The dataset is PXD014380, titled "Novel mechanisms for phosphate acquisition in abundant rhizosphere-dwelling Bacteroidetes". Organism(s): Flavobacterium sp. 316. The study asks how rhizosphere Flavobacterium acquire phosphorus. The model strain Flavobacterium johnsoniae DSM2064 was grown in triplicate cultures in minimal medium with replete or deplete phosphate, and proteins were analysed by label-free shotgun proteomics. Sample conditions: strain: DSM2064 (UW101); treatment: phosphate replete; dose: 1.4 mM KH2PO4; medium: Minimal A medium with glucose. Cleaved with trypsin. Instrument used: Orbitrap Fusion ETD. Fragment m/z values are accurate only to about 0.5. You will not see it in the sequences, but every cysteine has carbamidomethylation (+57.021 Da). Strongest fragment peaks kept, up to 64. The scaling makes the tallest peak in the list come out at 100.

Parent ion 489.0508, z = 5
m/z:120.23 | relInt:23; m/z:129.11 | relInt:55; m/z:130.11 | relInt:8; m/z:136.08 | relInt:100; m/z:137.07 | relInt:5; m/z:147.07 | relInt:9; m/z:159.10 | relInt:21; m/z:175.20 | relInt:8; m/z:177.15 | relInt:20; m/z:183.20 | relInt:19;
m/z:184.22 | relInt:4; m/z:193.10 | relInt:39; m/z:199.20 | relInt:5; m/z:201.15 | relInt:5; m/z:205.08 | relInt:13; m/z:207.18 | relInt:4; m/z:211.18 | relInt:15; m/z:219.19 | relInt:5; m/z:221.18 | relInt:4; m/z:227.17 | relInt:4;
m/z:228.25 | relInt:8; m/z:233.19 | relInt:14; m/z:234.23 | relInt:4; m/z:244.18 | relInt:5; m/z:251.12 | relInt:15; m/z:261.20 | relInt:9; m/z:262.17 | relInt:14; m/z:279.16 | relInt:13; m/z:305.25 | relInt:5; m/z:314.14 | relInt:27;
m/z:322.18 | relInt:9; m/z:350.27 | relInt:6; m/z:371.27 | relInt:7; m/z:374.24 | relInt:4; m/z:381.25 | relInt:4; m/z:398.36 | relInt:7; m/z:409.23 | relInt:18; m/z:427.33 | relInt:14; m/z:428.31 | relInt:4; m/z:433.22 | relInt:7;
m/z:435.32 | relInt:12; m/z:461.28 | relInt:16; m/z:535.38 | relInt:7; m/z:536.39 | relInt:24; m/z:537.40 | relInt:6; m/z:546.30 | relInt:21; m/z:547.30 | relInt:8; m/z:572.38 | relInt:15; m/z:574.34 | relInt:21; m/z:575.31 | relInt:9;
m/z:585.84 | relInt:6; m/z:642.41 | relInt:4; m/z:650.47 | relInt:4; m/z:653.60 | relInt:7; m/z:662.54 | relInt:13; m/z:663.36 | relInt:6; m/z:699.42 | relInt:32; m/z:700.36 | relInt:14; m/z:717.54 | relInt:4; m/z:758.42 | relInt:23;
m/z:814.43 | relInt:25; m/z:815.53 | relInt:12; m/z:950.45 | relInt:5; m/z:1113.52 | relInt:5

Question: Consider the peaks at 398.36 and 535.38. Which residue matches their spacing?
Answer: Taking the difference yields 137.02, in agreement with histidine (H), residue mass 137.06.

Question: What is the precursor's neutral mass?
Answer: Result 2440.218 Da; calc: (m/z − 1.00728) × 5.

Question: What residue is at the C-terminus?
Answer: Lysine, i.e. K.

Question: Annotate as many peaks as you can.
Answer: 120.23 [immonium F], 129.11 [y(1)-18], 136.08 [immonium Y], 147.07 [y(1)], 183.20 [a(2)], 193.10 [b(2)-18], 211.18 [b(2)], 244.18 [y(2)-17], 261.20 [y(2)], 398.36 [y(3)], 409.23 [b(4)-18], 427.33 [b(4)], 428.31 [b(4) 13C], 535.38 [y(4)], 546.30 [a(5)], 574.34 [b(5)], 575.31 [b(5) 13C], 585.84 [y(15)^3], 650.47 [y(5)], 662.54 [y(11)^2], 717.54 [y(12)-18^2], 950.45 [y(8)], 1113.52 [y(9)]

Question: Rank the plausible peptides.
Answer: {"IPTDFIGFVKPLYGNEDHHNK": "99%"}

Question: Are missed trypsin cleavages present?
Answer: Count: 0.

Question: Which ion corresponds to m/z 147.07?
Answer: m/z 147.07 = y(1); the last residue (K), charge 1+.